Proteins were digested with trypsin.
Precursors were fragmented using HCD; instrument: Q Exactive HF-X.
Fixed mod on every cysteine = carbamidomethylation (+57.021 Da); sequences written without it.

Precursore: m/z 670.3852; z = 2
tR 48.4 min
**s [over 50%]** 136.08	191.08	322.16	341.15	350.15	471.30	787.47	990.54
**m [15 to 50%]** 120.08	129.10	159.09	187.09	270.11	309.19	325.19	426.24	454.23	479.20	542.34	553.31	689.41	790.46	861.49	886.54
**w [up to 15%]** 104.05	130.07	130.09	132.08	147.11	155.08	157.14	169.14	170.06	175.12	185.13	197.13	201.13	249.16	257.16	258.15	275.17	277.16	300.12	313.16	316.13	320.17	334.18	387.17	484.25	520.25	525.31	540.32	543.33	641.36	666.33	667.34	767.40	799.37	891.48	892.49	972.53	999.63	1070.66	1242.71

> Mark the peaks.
129.10 (y1-H2O), 130.09 (y1-NH3), 147.11 (y1), 155.08 (b2), 270.11 (b3), 313.16 (a4), 341.15 (b4), 426.24 (a5), 454.23 (b5), 525.31 (a6), 553.31 (b6), 641.36 (int(PLTETV)), 787.47 (y7), 886.54 (y8), 999.63 (y9), 1070.66 (y10), 1242.71 (y12)

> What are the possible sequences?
{"PGDAIVPLTETVK": 0.99}

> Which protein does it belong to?
Glutamyl aminopeptidase (pepA, A0AAW8R9U3, Carnobacterium divergens), residues 157 to 169.